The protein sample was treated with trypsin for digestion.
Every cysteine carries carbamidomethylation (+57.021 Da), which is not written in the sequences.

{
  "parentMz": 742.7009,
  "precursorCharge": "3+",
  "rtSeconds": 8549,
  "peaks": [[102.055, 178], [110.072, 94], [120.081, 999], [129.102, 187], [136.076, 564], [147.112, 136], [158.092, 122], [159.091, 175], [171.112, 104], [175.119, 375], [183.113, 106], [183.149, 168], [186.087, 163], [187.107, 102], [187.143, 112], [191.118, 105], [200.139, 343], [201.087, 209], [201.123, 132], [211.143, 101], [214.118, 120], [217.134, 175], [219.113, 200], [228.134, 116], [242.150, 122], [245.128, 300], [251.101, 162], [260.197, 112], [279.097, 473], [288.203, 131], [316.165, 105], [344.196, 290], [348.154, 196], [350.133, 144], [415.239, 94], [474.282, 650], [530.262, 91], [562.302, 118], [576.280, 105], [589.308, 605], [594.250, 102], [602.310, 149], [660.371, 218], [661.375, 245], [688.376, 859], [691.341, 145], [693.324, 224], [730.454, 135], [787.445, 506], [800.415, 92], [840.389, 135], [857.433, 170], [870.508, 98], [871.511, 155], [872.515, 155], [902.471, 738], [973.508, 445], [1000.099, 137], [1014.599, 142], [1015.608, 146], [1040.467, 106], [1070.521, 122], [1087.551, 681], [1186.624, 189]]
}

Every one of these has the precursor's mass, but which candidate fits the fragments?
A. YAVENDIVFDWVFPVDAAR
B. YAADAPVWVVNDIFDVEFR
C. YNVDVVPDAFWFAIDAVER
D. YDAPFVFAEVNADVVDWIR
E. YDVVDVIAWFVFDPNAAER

Choice D (YDAPFVFAEVNADVVDWIR).

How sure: confident, 99%
Interpreted peaks:
immonium E	102.055
immonium F	120.081
immonium Y	136.076
y1-NH3	158.092
immonium W	159.091
y1	175.119
internal-NA	186.087
internal-FA-CO	191.118
internal-AE	201.087
internal-VN	214.118
internal-PF-CO	217.134
internal-FA	219.113
internal-PF	245.128
a2	251.101
b2	279.097
y2	288.203
internal-APF	316.165
internal-PFV	344.196
internal-FAE	348.154
b3	350.133
y3	474.282
internal-PFVFA	562.302
y4	589.308
b5	594.250
y5	688.376
internal-PFVFAE	691.341
b6	693.324
y6	787.445
b7	840.389
y7	902.471
y8	973.508
b9	1040.467
y9-NH3	1070.521
y9	1087.551
y10	1186.624